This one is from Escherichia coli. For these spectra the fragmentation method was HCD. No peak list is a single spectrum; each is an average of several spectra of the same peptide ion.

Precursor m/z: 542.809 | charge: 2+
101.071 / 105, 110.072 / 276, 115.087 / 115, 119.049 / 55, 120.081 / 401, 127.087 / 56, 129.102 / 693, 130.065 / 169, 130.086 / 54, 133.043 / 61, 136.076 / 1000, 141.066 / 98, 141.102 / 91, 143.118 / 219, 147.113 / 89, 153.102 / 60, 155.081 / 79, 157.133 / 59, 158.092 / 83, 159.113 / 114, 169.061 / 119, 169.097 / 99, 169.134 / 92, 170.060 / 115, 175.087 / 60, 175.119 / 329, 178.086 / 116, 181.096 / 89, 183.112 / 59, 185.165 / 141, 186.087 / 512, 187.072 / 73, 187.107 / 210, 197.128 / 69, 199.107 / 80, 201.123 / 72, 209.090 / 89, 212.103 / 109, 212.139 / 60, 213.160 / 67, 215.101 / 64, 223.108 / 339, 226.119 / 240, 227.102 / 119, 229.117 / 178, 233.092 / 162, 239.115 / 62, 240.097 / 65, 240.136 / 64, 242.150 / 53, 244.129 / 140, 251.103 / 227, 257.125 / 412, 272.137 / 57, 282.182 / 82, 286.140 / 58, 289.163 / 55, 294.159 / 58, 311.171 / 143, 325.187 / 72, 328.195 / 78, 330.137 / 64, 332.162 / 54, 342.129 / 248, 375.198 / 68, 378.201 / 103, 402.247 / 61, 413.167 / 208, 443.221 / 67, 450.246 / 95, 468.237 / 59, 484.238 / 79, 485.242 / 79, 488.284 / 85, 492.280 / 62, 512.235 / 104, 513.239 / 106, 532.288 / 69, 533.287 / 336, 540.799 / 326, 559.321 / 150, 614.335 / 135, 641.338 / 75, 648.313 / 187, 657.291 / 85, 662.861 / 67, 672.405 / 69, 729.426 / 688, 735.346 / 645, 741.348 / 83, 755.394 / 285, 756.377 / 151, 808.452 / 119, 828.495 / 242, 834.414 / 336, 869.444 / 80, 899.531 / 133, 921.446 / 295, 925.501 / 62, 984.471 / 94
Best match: ANAVGLAIAER (0.99)
Modifications: none | Explained intensity: 20% | Bond coverage: 8 of 10
Assignments: y7 729.426; b2 186.087; b3 257.125; y1 175.119; y8 828.495; y5 559.321; y9 899.531; b2-NH3 169.061; y4 488.284; a2 158.092; y6-NH3²⁺ 328.195; y6 672.405; y3 375.198; b3-NH3 240.097; b3-H2O 239.115; int(GLA) 242.150